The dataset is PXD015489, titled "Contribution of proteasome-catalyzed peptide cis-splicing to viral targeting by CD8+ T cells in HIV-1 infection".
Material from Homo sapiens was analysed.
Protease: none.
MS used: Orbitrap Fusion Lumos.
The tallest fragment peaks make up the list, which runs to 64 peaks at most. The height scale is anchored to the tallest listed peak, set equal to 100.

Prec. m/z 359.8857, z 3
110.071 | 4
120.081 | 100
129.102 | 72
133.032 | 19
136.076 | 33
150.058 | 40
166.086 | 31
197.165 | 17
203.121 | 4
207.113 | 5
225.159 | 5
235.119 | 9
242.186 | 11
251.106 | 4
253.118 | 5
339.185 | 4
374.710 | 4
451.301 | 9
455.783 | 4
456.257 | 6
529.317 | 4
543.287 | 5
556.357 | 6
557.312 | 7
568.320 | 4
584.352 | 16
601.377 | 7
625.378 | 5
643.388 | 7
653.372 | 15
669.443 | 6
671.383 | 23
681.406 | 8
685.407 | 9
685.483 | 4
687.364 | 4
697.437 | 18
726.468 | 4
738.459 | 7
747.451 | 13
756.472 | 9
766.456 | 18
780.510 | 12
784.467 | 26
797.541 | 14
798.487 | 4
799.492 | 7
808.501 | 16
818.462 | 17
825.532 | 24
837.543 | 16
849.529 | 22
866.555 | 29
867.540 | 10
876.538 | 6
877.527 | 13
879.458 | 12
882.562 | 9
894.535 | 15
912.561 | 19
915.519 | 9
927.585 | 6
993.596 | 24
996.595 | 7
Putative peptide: KLKVRAESF
Assignment confidence: 90%
Next best: none
PTMs: none | Chemical formula: C49H84N14O13 | Monoisotopic mass: 1076.6342 Da | Precursor error: +1.0 ppm | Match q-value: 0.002 | From protein: Lysine-specific demethylase 5C (KDM5C, P41229) | Residues: 762-770 | Protein's organism: Homo sapiens | Neutral mass: 1076.635 Da | Order not shown by the fragments: K1-L2, K3-E7
Interpreted peaks:
120.081  imm(F)
166.086  y1
825.532  b7
912.561  b8
808.501  b7-17
242.186  b2
456.257  VRAE internal
225.159  b2-17
253.118  y2